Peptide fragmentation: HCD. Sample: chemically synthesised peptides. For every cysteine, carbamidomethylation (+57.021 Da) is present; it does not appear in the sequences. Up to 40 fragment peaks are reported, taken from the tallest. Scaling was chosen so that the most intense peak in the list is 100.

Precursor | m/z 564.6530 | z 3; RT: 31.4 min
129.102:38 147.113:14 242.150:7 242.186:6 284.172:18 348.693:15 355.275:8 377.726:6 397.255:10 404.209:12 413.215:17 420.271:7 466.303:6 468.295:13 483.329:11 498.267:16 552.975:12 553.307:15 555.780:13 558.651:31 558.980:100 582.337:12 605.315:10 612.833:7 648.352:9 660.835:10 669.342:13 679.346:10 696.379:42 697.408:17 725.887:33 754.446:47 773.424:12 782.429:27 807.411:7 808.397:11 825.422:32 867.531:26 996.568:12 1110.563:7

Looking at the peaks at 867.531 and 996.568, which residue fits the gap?
Delta = 129.037; match: glutamate (E) (residue mass 129.043).

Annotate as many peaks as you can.
| m/z | ion |
|---|---|
| 558.980 | precursor-NH3+++ |
| 754.446 | b7+ |
| 696.379 | y6+ |
| 129.102 | y1-H2O+ |
| 725.887 | y13++ |
| 825.422 | y7+ |
| 558.651 | precursor-H2O+++ |
| 782.429 | y14++ |
| 867.531 | b8+ |
| 284.172 | y2+ |
| 413.215 | y7++ |
| 498.267 | y9++ |
| 348.693 | y6++ |
| 147.113 | y1+ |
| 468.295 | y4+ |
| 669.342 | y12++ |
| 555.780 | y10++ |
| 404.209 | y7-H2O++ |
| 582.337 | y5+ |
| 773.424 | b14++ |
| 996.568 | b9+ |
| 808.397 | y7-NH3+ |
| 483.329 | b4+ |
| 605.315 | y11++ |
| 397.255 | y3+ |
| 679.346 | y6-NH3+ |
| 660.835 | y12-NH3++ |
| 648.352 | b12++ |
| 355.275 | b3+ |
| 612.833 | b11++ |
| 1110.563 | y10+ |
| 807.411 | y7-H2O+ |
| 242.150 | int. LQ |
| 466.303 | b4-NH3+ |
| 377.726 | b7++ |
| 242.186 | b2+ |

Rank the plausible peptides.
KLLQVDGLENNALHK [confident]

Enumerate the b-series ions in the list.
b2, b3, b4, b7, b8, b9, b11, b12 and b14.

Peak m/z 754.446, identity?
m/z: 754.446 | Ion: b7+ | Description: the first 7 residues (KLLQVDG), charge 1+

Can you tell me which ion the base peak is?
Ion precursor-NH3+++ is the peak at m/z 558.980: the whole peptide after loss of ammonia.

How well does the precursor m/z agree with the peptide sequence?
Taking 564.6528 as the calculated m/z, the error equals +0.3 ppm.